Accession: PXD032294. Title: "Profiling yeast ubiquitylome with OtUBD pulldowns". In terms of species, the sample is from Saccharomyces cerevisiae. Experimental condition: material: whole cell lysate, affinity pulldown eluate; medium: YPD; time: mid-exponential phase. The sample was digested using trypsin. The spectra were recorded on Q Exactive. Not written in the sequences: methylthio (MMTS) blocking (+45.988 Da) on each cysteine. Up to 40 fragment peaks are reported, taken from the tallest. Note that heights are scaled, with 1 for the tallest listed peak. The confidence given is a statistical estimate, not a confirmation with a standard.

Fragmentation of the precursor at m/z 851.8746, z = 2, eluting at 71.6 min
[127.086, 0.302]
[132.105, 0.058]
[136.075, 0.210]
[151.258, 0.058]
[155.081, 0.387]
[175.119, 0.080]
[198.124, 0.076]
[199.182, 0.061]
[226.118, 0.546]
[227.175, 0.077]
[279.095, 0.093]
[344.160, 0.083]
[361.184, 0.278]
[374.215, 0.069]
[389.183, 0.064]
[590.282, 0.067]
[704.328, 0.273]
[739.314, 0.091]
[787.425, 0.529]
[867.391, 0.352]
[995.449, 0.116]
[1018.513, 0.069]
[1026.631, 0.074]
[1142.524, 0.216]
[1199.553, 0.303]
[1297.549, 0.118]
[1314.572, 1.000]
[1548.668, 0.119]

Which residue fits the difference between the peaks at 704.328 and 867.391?
The gap comes to 163.063. The residue that fits is tyrosine (Y), residue mass 163.063.

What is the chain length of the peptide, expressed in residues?
A total of 16 residues.

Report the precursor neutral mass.
(m/z − 1.00728) × 2 = 1701.735 Da.

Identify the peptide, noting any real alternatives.
  GPAYN(deam)GFQYNSEAGAR	0.99

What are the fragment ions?
127.09,a2
136.08,Y immonium
155.08,b2
175.12,y1
198.12,a3
226.12,b3
279.10,YN(deam) internal
361.18,a4
374.22,y4
389.18,b4
590.28,y6
704.33,y7
739.31,y13++
867.39,y8
995.45,y9
1142.52,y10
1199.55,y11
1297.55,y12-NH3
1314.57,y12
1548.67,y14

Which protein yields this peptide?
Biotin--protein ligase (BPL1, P48445), residues 125 to 140.

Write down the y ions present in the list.
y1, y4, y6, y7, y8, y9, y10, y11, y12, y13 and y14.

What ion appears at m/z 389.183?
m/z 389.183 is labelled b4, which refers to the first 4 residues (GPAY), charge 1+.